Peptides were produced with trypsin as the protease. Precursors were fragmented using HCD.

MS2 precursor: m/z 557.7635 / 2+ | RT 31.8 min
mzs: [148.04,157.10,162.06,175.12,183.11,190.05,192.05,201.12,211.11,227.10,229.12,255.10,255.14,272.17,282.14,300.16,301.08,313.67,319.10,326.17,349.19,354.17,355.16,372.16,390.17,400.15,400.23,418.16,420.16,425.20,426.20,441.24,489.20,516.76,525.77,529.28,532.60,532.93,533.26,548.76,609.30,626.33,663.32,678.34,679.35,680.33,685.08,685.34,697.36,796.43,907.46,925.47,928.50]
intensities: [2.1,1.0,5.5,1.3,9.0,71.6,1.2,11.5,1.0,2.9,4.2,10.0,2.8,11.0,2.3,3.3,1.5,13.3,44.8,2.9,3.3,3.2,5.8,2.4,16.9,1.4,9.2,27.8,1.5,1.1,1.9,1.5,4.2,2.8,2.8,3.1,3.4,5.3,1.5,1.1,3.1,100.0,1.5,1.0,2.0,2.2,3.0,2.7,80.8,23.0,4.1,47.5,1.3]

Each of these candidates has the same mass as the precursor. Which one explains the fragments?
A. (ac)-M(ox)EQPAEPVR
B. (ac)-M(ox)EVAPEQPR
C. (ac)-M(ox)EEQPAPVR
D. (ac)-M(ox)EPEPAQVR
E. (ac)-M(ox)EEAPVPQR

Select B ((ac)-M(ox)EVAPEQPR).

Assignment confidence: secure
Peak labels: 162.06 a1 | 175.12 y1 | 190.05 b1 | 201.12 int EV-28 | 211.11 int EV-18 | 227.10 int PE | 229.12 int EV | 255.10 b2-64 | 255.14 y2-17 | 272.17 y2 | 282.14 int EVA-18 | 300.16 int EVA | 301.08 b2-18 | 313.67 y5^2 | 319.10 b2 | 349.19 y6^2 | 354.17 b3-64 | 355.16 int PEQ | 390.17 a3 | 400.15 b3-18 | 400.23 y3 | 418.16 b3 | 425.20 b4-64 | 426.20 int APEQ | 489.20 b4 | 525.77 p-64^2 | 529.28 y4 | 548.76 p-18^2 | 609.30 y5-17 | 626.33 y5 | 679.35 y6-18 | 680.33 y6-17 | 697.36 y6 | 796.43 y7 | 907.46 y8-18 | 925.47 y8